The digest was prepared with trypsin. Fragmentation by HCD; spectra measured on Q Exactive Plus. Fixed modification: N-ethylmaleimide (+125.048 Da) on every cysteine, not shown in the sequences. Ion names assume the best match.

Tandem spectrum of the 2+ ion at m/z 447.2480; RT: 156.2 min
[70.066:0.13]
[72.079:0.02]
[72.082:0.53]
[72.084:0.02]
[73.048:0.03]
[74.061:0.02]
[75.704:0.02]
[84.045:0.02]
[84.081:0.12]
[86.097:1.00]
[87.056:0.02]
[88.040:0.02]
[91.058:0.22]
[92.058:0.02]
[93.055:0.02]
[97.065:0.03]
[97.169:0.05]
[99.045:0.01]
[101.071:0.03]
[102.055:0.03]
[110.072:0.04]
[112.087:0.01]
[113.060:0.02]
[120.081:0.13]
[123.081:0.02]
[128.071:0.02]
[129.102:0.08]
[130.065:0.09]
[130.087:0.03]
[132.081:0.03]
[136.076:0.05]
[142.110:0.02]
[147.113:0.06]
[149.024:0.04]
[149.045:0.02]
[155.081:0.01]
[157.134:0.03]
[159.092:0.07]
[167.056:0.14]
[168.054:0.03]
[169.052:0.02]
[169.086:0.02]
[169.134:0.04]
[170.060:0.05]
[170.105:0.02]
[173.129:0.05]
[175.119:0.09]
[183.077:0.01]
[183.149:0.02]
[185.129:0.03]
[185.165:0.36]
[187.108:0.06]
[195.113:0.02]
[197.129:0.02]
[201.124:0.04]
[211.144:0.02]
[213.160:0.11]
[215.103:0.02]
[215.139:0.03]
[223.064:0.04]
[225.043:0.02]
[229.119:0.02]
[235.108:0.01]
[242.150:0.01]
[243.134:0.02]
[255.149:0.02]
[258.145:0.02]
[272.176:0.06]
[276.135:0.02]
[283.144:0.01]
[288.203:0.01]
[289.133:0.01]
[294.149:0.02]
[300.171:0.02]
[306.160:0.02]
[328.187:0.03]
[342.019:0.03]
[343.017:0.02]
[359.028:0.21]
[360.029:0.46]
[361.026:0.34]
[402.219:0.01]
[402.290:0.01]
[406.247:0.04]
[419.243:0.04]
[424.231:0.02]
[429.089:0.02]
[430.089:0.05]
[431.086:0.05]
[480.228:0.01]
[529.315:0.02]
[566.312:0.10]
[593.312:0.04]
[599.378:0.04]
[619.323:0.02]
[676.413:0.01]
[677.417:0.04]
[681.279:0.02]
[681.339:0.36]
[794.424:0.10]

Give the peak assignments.
175.119: y1 +R; 306.160: y2 +M; 419.243: y3 +L; 566.312: y4 +F; 681.339: y5 +D; 794.424: y6 +L; 213.160: b2 +VL; 328.187: b3 +D; 289.133: y2-NH3; 402.219: y3-NH3; 185.165: a2; 201.124: internal LD-CO; 229.119: internal LD; 72.082: immonium V; 86.097: immonium L/I; 88.040: immonium D; 112.087: immonium R-NH3; 120.081: immonium F

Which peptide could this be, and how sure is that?
VLDFLMR, probability 0.99

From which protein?
Structural maintenance of chromosomes protein (glu, Q9U6I2), residues 604 to 610.